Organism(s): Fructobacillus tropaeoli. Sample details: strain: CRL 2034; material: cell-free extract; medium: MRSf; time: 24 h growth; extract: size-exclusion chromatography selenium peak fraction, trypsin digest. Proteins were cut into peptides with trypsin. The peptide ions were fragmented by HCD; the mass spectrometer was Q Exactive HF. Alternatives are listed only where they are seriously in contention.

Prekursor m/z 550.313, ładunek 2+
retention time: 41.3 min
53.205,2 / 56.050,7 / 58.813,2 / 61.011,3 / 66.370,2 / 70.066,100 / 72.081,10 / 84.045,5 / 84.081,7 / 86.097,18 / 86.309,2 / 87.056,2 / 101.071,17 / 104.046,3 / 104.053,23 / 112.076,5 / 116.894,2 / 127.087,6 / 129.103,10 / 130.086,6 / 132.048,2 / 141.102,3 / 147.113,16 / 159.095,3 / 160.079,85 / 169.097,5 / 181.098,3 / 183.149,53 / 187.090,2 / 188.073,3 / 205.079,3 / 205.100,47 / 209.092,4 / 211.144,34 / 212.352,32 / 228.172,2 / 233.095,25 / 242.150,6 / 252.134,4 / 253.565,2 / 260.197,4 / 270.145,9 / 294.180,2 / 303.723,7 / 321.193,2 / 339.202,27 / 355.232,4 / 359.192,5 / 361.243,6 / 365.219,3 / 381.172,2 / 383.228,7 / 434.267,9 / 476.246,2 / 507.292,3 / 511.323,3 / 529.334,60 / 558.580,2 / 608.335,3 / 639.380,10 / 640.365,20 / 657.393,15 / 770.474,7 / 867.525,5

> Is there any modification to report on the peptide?
No reportable modification.

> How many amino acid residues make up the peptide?
A total of 10 residues.

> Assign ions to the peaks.
y1 +K = 147.113; y2 +L = 260.197; y3 +T = 361.243; y5 +PA = 529.334; y6 +Q = 657.393; y7 +L = 770.474; y8 +P = 867.525; y8^2 = 434.267; b2 +MT = 233.095; y1-H2O = 129.103; y1-NH3 = 130.086; y5-H2O = 511.323; y6-H2O = 639.380; y6-NH3 = 640.365; a2 = 205.100; PA-CO internal = 141.102; PA internal = 169.097; PL-CO internal = 183.149; PL internal = 211.144; LQ internal = 242.150; PAT-H2O internal = 252.134; PAT internal = 270.145; PLQ internal = 339.202; PATL internal = 383.228; PLQPA internal = 507.292; PLQPAT internal = 608.335; imm(P) = 70.066; imm(Q-NH3) = 84.045; imm(K-NH3) = 84.081; imm(L/I) = 86.097; imm(Q) = 101.071; imm(M) = 104.053

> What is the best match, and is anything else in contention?
1. MTPLQPATLK - 99%

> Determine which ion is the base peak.
m/z 70.066 is labelled imm(P), which refers to the immonium ion of proline.